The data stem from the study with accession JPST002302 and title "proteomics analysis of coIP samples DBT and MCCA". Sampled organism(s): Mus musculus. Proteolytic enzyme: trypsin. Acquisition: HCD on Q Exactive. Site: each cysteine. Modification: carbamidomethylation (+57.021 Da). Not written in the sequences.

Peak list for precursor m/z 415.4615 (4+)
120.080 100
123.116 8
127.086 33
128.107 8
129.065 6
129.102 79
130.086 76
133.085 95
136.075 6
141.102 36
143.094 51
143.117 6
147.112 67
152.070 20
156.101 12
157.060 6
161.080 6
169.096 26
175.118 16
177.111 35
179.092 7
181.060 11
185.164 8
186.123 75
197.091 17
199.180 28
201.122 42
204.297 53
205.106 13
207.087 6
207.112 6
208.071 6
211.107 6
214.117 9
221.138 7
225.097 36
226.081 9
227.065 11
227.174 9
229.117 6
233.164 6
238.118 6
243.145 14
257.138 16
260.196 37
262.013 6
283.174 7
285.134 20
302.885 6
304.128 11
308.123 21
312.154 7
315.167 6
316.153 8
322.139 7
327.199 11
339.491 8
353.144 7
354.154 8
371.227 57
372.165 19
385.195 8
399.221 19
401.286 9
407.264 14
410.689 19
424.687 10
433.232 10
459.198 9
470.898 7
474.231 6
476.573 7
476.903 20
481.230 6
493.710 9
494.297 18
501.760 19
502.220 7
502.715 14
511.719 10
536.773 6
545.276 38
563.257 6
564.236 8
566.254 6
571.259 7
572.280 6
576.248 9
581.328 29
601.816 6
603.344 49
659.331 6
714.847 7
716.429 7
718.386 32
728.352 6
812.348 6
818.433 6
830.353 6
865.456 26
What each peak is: 147.112 -> y1 | 260.196 -> y2 | 407.264 -> y3 | 494.297 -> y4 | 581.328 -> y5 | 718.386 -> y6 | 865.456 -> y7 | 433.232 -> y7++ | 501.760 -> y8++ | 545.276 -> y9++ | 601.816 -> y10++ | 659.331 -> y11++ | 214.117 -> b2 | 129.102 -> y1-H2O | 130.086 -> y1-NH3 | 714.847 -> y12-NH3++ | 197.091 -> b2-NH3 | 186.123 -> a2 | 304.128 -> internal-SSF-H2O | 322.139 -> internal-SSF | 354.154 -> internal-SHF-H2O | 372.165 -> internal-SHF | 459.198 -> internal-FHSS | 120.080 -> imm F
Putative peptide: NVQDISHFHSSFLK
Match probability: 0.99
Alternatives: none
PTMs: none
Elemental formula: C75H111N21O22
Calculated monoisotopic mass: 1657.8213 Da
Cleavages seen: 12 of 13
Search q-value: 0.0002